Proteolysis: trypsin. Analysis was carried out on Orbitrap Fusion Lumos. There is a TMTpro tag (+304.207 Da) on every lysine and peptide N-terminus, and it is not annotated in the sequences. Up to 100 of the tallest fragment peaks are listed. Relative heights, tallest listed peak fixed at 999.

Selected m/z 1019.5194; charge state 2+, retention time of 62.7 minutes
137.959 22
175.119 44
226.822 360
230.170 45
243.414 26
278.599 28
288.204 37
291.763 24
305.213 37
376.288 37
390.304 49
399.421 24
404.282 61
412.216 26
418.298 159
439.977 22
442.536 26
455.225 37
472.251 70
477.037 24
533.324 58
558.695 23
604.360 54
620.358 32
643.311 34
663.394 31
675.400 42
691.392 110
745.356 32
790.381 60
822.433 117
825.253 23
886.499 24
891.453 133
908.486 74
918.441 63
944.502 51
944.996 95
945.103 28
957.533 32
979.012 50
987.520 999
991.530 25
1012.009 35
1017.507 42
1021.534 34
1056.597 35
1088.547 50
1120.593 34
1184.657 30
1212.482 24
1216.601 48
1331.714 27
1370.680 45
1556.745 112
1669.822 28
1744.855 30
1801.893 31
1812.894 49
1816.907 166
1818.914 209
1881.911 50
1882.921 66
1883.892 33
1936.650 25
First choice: LGEAM[Oxidation]QAVQFGNPAER (0.99)
Elemental formula: C81[13C]7H141N23[15N]2O28S; Theoretical neutral mass: 2037.0274 Da; Mass error: -1.6 ppm; Matched intensity: 49%; Backbone bonds with an ion: 11 of 15; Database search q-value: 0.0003; Residues the ladder does not order: G2-E3, G11-N12, P13-E15
Annotation: 175.119 (y1), 305.213 (intact tag), 390.304 (a1), 418.298 (b1), 455.225 (y4-NH3), 472.251 (y4), 604.360 (b3), 643.311 (y6), 675.400 (b4), 790.381 (y7), 822.433 (b5), 886.499 (b6-CH4SO), 918.441 (y8), 957.533 (b7-CH4SO), 987.520 (precursor-CH4SO++), 1017.507 (y9), 1021.534 (b7), 1056.597 (b8-CH4SO), 1088.547 (y10), 1120.593 (b8), 1184.657 (b9-CH4SO), 1216.601 (y11), 1370.680 (y13-CH4SO), 1556.745 (y15-CH4SO)